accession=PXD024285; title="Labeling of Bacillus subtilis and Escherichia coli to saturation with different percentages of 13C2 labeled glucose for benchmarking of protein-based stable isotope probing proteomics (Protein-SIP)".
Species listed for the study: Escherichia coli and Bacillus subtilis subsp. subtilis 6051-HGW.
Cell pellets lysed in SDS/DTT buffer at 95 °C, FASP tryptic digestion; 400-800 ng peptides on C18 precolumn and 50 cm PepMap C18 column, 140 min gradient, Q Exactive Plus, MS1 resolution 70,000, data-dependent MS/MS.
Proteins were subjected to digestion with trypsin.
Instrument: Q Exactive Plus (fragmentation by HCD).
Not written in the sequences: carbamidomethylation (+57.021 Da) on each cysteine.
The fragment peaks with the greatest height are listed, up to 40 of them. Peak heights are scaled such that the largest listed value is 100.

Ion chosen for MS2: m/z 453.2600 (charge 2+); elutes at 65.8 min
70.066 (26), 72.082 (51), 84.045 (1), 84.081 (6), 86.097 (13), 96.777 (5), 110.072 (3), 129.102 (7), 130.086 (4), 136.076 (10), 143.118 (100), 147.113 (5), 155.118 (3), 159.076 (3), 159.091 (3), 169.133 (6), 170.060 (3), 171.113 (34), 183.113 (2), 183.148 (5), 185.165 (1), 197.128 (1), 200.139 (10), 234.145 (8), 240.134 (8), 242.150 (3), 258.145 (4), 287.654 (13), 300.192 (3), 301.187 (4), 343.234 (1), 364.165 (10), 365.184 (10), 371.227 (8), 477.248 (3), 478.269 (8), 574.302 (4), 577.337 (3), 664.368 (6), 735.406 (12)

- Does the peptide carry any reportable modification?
  The answer is no.

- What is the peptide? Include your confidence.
  #1 AVASVLMSK: near certain, 99%

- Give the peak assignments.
  imm. V at 72.082, imm. K-NH3 at 84.081, imm. L/I at 86.097, y1-H2O at 129.102, y1-NH3 at 130.086, a2 at 143.118, y1 at 147.113, int(AS) at 159.076, b2 at 171.113, y2 at 234.145, int(VAS-H2O) at 240.134, b3 at 242.150, int(VAS) at 258.145, int(SVL) at 300.192, y3 at 365.184, int(ASVL) at 371.227, y4 at 478.269, y5 at 577.337, y6 at 664.368, y7 at 735.406

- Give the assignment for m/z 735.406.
  It is y7 at m/z 735.406: the last 7 residues (ASVLMSK), charge 1+.

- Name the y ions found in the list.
  y1, y2, y3, y4, y5, y6 and y7.